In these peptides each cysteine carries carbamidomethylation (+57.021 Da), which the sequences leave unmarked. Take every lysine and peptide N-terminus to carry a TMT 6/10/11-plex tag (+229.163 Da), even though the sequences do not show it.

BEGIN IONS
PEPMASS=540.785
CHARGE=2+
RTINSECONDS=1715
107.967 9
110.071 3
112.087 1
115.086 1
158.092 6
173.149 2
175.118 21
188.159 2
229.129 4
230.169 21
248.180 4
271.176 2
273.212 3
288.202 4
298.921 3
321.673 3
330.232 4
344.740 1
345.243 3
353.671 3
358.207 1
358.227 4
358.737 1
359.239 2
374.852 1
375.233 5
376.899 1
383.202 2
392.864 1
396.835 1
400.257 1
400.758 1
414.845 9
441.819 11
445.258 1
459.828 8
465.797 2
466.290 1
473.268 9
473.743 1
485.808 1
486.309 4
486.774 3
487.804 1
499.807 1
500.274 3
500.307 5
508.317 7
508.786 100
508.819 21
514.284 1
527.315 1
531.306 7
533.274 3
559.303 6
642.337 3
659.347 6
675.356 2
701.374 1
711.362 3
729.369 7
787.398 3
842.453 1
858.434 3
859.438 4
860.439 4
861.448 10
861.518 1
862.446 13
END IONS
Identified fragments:
m/z 175.118: y1
m/z 288.202: y2
m/z 375.233: y3
m/z 358.227: b1
m/z 445.258: b2
m/z 559.303: b3
m/z 158.092: y1-NH3
m/z 271.176: y2-NH3
m/z 358.207: y3-NH3
m/z 659.347: y6-CH4SO
m/z 642.337: b4-CH4SO
m/z 729.369: b5-CH4SO
m/z 842.453: b6-CH4SO
m/z 330.232: a1
m/z 531.306: a3
m/z 508.786: prec-CH4SO++
m/z 112.087: Imm-R-NH3
m/z 230.169: whole tag
Sequence: QSNM(+15.99)SLR
Estimated confidence: high
Modified residues: oxidation on M4
Calculated monoisotopic mass: 1079.5596 Da
Matched intensity: 52%
Bond coverage: 6 of 6
From protein: Proliferation marker protein Ki-67 (Mki67, E9PVX6)
Protein positions: 1840-1846
Protein's organism: Mus musculus
Neutral mass: 1079.555 Da

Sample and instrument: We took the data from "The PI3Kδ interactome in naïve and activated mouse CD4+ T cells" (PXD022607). Species of origin: Mus musculus. Experimental condition: material: CD4+ T cell blasts; extract: streptavidin affinity purification; mixed: p110δ-AviTag vs control pull-down, unstimulated vs TCR-stimulated. Proteolysis was carried out with trypsin. Fragmentation: HCD; instrument: Q Exactive Plus.